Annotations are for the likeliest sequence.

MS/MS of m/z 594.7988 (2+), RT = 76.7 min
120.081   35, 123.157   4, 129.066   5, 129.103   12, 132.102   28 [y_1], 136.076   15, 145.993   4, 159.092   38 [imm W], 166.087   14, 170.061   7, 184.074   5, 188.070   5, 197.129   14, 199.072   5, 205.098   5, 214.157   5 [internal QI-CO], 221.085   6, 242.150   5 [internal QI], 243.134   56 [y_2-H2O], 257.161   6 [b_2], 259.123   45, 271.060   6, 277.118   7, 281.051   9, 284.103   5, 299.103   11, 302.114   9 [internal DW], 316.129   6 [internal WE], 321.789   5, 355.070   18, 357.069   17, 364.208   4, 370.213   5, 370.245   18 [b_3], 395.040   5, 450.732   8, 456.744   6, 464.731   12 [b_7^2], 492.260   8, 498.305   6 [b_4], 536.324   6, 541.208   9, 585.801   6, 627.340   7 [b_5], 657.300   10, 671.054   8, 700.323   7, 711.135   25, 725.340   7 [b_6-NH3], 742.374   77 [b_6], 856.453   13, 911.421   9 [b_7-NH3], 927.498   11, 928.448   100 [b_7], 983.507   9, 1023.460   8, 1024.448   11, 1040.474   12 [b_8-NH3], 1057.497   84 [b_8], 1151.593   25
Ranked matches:
- KQIQEDWEL 99%
Modifications: none
Formula: C53H81N13O18
Calculated mass: 1187.5823 Da
Precursor mass error: +0.7 ppm
Share of listed intensity explained: 52%
Source protein: Rab5 GDP/GTP exchange factor (RABGEF1, Q9UJ41)
Protein's organism: Homo sapiens

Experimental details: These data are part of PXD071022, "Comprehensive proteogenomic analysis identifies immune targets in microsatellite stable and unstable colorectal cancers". This sample is of Homo sapiens origin. Recorded for this sample: material: primary tumor tissue (large intestine); clinical group: colorectal adenocarcinoma; extract: HLA class I peptides (W6/32 immunoprecipitation). Prep note: protease digestion skipped. The measurements were made on Orbitrap Ascend.